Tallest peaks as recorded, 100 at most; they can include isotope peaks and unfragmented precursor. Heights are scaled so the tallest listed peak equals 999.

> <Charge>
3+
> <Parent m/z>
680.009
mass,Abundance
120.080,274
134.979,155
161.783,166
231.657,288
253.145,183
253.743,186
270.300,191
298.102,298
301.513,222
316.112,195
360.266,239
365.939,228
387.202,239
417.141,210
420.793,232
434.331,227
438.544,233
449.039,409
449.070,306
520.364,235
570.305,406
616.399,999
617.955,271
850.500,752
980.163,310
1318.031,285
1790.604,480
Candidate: EADFPIGQDQSSFGLSLVK
Reliability: low
Close rivals: n/a
Measured neutral mass: 2037.005 Da
Peaks accounted for: {"120.080": "immonium F", "298.102": "b3-H2O", "316.112": "b3", "616.399": "y6", "850.500": "y8"}

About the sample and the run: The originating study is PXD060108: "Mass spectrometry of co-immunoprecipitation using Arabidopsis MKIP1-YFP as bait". The sample derives from Arabidopsis thaliana. Sample conditions: strain: Col-0; extract: anti-YFP co-immunoprecipitate. Proteins were proteolysed with trypsin. Run on Q Exactive. These are deconvoluted peaks, so an ion of higher charge, the precursor included, can appear at its 1+ m/z.